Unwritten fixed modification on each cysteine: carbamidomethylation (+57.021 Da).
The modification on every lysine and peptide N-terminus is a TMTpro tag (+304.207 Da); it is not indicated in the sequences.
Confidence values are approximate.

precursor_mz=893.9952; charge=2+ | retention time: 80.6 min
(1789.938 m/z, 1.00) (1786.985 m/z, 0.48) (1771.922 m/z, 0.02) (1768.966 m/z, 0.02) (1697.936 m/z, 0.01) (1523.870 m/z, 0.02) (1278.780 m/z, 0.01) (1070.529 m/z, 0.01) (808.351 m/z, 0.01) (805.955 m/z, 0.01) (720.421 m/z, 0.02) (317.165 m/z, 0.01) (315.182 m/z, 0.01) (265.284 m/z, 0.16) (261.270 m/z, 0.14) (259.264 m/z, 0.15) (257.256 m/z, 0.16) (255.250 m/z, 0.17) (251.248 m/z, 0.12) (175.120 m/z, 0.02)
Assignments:
- 808.351: y9+
- 1278.780: b6+
- 1523.870: b9+ +SGT
- 805.955: b10++ +S
- 1697.936: b11+ +S
- 1786.985: parent+
Proposed peptide: ELKPMASGTSSA (confidence 0.90)
PTMs: only the fixed ones
Mass error: -1.9 ppm
Order not shown by the fragments: E1-K3, P4-A6, S7-T9

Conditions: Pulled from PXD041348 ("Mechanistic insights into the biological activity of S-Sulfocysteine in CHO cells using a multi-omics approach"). Source species: Cricetulus griseus. Sample details: run type: fraction series; strain: CHO-K1 GS; material: cells; extract: tryptic peptides, high pH reversed-phase fraction; fraction: fraction 3. Proteolytic enzyme: trypsin. Mass spectrometer: timsTOF Pro.